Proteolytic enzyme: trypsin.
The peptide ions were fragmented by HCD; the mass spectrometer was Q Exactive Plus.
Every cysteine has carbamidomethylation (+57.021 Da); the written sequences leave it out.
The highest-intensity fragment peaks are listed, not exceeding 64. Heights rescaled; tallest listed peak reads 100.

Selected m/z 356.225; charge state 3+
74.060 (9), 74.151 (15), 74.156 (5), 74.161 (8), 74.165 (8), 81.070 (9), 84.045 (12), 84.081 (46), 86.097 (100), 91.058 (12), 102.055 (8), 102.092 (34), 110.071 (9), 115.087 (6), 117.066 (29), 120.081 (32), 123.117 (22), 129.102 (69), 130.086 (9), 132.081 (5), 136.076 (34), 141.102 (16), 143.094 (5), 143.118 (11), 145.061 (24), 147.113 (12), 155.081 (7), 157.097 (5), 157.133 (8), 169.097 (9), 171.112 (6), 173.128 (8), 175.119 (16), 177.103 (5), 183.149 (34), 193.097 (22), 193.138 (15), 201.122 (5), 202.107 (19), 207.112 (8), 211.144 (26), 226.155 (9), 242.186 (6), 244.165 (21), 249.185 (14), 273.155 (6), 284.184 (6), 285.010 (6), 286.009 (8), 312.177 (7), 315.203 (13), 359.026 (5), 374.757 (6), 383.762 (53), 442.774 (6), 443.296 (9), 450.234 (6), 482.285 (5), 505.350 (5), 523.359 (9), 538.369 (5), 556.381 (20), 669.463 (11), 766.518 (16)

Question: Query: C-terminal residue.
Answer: Lysine, K.

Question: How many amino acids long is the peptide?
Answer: Residue count: 11.

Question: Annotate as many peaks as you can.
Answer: 74.060 y1(2+), 84.081 imm K-NH3, 86.097 imm L/I, 117.066 a2, 129.102 y1-H2O, 130.086 y1-NH3, 145.061 b2, 147.113 y1, 226.155 y2-H2O, 244.165 y2, 315.203 y3, 383.762 y7(2+), 443.296 y4, 523.359 PLIKA internal, 556.381 y5, 669.463 y6, 766.518 y7

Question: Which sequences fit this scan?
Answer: {"SGGVPLIKAPK": 0.99}